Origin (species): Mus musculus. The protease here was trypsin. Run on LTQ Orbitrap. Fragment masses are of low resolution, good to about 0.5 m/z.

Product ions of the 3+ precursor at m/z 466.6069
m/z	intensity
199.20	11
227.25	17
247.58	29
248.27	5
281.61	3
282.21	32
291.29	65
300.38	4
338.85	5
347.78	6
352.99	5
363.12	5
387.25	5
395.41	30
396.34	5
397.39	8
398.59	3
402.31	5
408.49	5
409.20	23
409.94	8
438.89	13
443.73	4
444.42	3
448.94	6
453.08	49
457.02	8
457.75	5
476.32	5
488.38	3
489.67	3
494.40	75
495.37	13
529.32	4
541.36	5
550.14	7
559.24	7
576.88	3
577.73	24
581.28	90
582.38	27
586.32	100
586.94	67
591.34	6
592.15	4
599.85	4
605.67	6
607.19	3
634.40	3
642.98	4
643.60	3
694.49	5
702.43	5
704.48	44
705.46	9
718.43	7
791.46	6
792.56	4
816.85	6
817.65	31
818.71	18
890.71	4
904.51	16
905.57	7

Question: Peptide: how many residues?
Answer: 12 amino acid residues.

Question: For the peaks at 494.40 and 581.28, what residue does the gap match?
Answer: A gap of 86.88 fits serine (S), residue mass 87.03.

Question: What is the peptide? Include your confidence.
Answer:
1) LIDK[Label:13C(6)]EVISPDTR[Label:13C(6)], 99%

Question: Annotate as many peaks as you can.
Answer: 199.20 -> a2 or y3++, 227.25 -> b2, 247.58 -> y4++, 282.21 -> y2, 291.29 -> y5++, 347.78 -> y6++, 397.39 -> y3 or y7++, 409.20 -> b7++, 453.08 -> b8++, 494.40 -> y4, 495.37 -> y4 M+1, 581.28 -> y5, 582.38 -> y5 M+1, 586.32 -> y10++, 642.98 -> y11++, 694.49 -> y6, 704.48 -> b6, 705.46 -> b6 M+1, 817.65 -> b7, 818.71 -> b7 M+1, 904.51 -> b8, 905.57 -> b8 M+1

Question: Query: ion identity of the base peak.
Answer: That peak, m/z 586.32, is y10++: the last 10 residues (DKEVISPDTR), charge 2+.

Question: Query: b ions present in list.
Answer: b2, b6, b7 and b8.